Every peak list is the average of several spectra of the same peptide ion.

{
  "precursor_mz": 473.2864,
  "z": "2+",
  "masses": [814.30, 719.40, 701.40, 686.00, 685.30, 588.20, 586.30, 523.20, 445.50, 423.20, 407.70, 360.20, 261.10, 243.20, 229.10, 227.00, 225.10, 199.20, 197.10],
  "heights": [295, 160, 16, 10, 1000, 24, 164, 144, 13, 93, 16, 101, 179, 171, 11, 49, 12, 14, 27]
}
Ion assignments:
261.10: y2
360.20: y3
523.20: y4
719.40: y6
227.00: b2
423.20: b4
586.30: b5
685.30: b6
814.30: b7
243.20: y2-H2O
199.20: a2
First choice: LLPVYVEL, 99%
Theoretical neutral mass: 944.5583 Da | Share of listed intensity explained: 95% | Bond coverage: 5 of 7 | From protein: Probable 5-methyltetrahydropteroyltriglutamate--homocysteine methyltransferase (met26, Q9UT19) | Position in protein: 192-199 | Protein's organism: Schizosaccharomyces pombe

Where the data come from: This one is from Schizosaccharomyces pombe. Fragmentation mode: CID. MS2 resolution: low (0.5 m/z tolerance).